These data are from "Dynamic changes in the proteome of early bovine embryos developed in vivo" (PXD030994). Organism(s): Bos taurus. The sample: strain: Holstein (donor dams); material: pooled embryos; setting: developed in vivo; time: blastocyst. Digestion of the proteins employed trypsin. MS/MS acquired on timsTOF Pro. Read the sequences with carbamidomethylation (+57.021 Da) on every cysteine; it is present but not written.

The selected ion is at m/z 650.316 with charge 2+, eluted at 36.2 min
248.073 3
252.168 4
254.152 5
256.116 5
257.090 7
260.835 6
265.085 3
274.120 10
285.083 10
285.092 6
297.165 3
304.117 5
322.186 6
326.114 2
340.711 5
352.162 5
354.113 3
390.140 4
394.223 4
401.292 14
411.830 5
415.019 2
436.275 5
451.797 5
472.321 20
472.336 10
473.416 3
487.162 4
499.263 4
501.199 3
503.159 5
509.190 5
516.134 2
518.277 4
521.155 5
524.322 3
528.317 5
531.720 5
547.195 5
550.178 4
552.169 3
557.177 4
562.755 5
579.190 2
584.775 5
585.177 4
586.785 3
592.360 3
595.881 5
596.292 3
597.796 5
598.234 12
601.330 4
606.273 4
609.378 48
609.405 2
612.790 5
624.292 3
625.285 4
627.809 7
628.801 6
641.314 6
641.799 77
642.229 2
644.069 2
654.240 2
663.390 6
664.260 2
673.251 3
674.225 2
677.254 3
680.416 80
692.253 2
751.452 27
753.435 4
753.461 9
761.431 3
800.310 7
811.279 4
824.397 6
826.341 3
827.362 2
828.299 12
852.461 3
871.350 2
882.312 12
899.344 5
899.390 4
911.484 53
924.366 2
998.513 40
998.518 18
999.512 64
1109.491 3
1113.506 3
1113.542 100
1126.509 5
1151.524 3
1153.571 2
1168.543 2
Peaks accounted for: 1113.542 y10 | 680.416 y6 | 641.799 parent-NH3^2 | 911.484 y8 | 609.378 y5 | 751.452 y7 | 472.321 y4 | 998.518 y9 | 828.299 b7 | 274.120 a2 | 800.310 a7 | 322.186 internal-HAI | 641.314 parent-H2O^2 | 663.390 y6-NH3 | 899.344 b8 | 340.711 y6^2 | 390.140 internal-SCAA | 592.360 y5-NH3 | 871.350 a8
Candidate peptides: {"WDSCAAHAILR": "99%"}
Mods: only the fixed ones
Chemical formula: C56H86N18O16S
Monoisotopic mass: 1298.6190 Da
Matched intensity: 52%
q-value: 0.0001
Organism: Bos taurus
Neutral mass: 1298.617 Da
Order not shown by the fragments: I9-R11